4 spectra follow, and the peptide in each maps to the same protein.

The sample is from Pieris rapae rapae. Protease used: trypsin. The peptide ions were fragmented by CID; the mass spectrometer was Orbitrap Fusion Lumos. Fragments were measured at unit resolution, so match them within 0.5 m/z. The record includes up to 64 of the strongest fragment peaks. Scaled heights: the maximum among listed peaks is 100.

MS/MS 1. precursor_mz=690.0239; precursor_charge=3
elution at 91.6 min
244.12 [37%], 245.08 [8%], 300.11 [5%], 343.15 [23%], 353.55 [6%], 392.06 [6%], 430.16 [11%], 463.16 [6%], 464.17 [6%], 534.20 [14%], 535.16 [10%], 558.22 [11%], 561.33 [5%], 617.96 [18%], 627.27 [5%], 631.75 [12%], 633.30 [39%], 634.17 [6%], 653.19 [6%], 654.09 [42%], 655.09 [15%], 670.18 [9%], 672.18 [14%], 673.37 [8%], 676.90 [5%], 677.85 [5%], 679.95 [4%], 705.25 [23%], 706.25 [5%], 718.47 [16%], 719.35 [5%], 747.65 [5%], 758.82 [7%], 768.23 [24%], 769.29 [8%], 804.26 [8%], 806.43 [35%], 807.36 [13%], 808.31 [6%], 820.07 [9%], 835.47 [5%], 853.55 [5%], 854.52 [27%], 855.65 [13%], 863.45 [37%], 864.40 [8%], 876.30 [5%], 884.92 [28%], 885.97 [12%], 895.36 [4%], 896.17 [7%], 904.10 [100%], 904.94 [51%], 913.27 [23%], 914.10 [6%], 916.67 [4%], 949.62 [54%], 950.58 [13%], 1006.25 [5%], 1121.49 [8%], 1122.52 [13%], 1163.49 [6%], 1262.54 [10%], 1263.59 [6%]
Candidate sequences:
1) GIEYAVNSITDVTFQSVPK - near certain, 99%
What each peak is: 904.10 -> b17-H2O^2; 949.62 -> y17^2; 633.30 -> b6; 863.45 -> b16^2; 244.12 -> y2; 806.43 -> y7; 884.92 -> y16^2; 854.52 -> b16-H2O^2; 768.23 -> y14^2; 705.25 -> y6; 913.27 -> b17^2; 343.15 -> y3; 617.96 -> y11^2; 718.47 -> y13^2; 534.20 -> b5; 807.36 -> y7+i; 631.75 -> b12^2; 430.16 -> y4; 558.22 -> y5; 1262.54 -> b12; 820.07 -> b15^2; 1121.49 -> y10; 758.82 -> y14-H2O^2; 1263.59 -> b12+i; 1163.49 -> b11; 463.16 -> b4; 634.17 -> b6+i; 706.25 -> y6+i; 561.33 -> y10^2; 300.11 -> b3; 1006.25 -> y18^2

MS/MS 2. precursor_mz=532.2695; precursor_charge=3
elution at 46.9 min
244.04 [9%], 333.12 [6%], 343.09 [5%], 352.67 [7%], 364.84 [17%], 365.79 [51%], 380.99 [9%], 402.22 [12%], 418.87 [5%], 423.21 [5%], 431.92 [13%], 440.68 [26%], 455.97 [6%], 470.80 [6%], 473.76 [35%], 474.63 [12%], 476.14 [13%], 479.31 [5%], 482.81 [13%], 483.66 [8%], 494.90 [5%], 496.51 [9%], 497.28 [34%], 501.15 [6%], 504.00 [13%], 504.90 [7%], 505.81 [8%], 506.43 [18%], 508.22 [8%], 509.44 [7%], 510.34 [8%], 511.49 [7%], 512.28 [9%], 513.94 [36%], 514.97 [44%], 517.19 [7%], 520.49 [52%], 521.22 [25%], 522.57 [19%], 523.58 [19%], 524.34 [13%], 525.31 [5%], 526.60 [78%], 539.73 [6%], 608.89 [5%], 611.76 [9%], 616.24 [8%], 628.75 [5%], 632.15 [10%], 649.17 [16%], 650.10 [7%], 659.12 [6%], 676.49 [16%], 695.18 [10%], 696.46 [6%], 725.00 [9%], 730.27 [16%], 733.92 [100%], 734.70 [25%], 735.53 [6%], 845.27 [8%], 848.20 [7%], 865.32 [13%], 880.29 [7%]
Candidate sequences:
1) KDEFETDNDLLKK - near certain, 99%
What each peak is: 733.92 -> y12^2; 526.60 -> precursor-H2O^3; 365.79 -> y6^2; 473.76 -> y8^2; 649.17 -> b5; 676.49 -> y11^2; 730.27 -> y6; 865.32 -> b7; 632.15 -> b5-NH3; 611.76 -> y10^2; 244.04 -> b2; 725.00 -> b12^2 or y12-H2O^2; 845.27 -> y7; 616.24 -> y5; 650.10 -> b5+i; 423.21 -> y7^2

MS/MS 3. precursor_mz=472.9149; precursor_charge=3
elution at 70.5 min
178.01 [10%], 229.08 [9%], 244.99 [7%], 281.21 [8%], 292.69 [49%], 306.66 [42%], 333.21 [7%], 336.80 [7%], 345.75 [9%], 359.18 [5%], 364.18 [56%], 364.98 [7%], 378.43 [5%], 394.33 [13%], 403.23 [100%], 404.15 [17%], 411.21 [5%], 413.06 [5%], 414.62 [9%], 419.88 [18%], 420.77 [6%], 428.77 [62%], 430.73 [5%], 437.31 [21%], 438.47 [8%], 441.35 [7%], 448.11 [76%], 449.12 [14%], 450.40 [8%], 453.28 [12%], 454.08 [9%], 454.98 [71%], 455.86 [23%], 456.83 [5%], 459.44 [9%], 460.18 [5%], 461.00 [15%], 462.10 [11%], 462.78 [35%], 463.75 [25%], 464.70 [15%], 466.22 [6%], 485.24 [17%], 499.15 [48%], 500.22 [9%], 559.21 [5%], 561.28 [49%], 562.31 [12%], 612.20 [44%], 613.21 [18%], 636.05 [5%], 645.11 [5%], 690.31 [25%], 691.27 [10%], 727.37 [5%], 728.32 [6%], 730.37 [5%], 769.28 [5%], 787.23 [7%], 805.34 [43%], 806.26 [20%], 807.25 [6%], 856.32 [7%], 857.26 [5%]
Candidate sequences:
1) NRDLLDEIDSVK - near certain, 99%
What each peak is: 403.23 -> y7^2; 448.11 -> y4; 428.77 -> b7^2; 364.18 -> b6^2; 561.28 -> y5; 499.15 -> b4; 612.20 -> b5; 805.34 -> y7; 306.66 -> b5^2; 690.31 -> y6; 806.26 -> y7+i; 419.88 -> b7-H2O^2; 613.21 -> b5+i; 485.24 -> b8^2; 449.12 -> y4+i; 562.31 -> y5+i; 691.27 -> y6+i; 229.08 -> y2-NH3; 345.75 -> y6^2; 500.22 -> b4+i; 281.21 -> y5^2; 333.21 -> y3; 856.32 -> b7; 727.37 -> b6

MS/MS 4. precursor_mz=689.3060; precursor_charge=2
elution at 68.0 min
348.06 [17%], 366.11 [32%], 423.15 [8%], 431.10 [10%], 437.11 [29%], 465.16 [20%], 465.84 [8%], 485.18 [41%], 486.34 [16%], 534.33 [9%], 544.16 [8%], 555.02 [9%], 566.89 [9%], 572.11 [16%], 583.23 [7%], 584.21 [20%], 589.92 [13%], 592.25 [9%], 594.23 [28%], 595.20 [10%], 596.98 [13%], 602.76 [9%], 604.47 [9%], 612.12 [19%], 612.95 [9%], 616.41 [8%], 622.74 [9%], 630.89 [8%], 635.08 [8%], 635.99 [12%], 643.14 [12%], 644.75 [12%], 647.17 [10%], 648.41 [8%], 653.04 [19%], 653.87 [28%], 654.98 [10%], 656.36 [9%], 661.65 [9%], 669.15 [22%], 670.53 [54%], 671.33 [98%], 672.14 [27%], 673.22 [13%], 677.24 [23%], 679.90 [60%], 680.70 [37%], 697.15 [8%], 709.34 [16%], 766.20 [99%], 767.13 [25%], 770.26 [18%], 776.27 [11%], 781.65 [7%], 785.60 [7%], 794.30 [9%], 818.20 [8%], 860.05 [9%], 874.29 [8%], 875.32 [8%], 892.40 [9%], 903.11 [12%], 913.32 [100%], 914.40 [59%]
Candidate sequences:
1) YSDVFGDGNTFR - near certain, 99%
What each peak is: 913.32 -> y8; 766.20 -> y7; 679.90 -> precursor-H2O^2; 914.40 -> y8+i; 366.11 -> b3; 437.11 -> a4; 594.23 -> y5 or b5-H2O; 767.13 -> y7+i; 669.15 -> b6; 465.16 -> b4; 584.21 -> a5; 612.12 -> b5; 348.06 -> b3-H2O; 709.34 -> y6; 612.95 -> b5+i; 423.15 -> y3

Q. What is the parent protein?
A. Uncharacterized protein (A0A220K8M7).

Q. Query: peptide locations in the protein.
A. NRDLLDEIDSVK (64-75), YSDVFGDGNTFR (76-87), KDEFETDNDLLKK (148-160), GIEYAVNSITDVTFQSVPK (221-239).

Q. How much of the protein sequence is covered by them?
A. Coverage: 56 of 247 residues, 23%.